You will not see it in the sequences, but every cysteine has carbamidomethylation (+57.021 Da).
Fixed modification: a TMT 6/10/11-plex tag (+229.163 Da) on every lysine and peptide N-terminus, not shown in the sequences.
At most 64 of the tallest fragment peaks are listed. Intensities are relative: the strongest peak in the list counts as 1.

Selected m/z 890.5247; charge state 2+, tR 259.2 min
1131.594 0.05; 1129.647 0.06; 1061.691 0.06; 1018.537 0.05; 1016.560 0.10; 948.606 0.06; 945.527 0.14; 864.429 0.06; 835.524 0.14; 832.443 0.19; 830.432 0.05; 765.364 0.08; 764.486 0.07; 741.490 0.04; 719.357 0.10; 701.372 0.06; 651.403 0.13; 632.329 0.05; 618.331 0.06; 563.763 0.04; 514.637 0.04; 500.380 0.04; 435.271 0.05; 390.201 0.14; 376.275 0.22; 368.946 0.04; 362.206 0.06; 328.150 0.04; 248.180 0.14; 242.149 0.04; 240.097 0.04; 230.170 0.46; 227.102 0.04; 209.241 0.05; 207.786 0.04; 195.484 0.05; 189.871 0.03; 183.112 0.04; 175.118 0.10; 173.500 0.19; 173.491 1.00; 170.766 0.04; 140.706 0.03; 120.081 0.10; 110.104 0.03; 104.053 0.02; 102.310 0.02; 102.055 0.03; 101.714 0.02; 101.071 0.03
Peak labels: {"376.275": "y1", "651.403": "y3", "764.486": "y4", "835.524": "y5", "948.606": "y6", "1061.691": "y7", "390.201": "b1", "632.329": "b3", "719.357": "b4", "832.443": "b5", "945.527": "b6", "1016.560": "b7", "1129.647": "b8", "362.206": "a1", "101.071": "Q immonium", "102.055": "E immonium", "120.081": "F immonium", "230.170": "tag ion"}
Leading candidate: CIESLIAIFQK
ID confidence: secure
Close rivals: none found
Mods: only the fixed ones
Molecular formula: C76[13C]8H140N16[15N]2O21S
Calculated mass: 1779.0370 Da
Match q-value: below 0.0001
Observed mass: 1779.035 Da
Order taken from the database: I2-E3, F9-Q10

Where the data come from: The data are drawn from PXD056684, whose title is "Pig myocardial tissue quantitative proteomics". Sample: Sus scrofa domesticus. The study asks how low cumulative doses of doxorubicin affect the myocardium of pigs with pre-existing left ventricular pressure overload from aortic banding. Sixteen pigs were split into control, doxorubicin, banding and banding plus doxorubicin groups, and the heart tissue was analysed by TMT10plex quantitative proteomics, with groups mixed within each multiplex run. Experimental condition: strain: Large White; material: myocardial tissue. Digestion of the proteins employed trypsin. The instrument in this experiment was Orbitrap Fusion; ions were fragmented by HCD.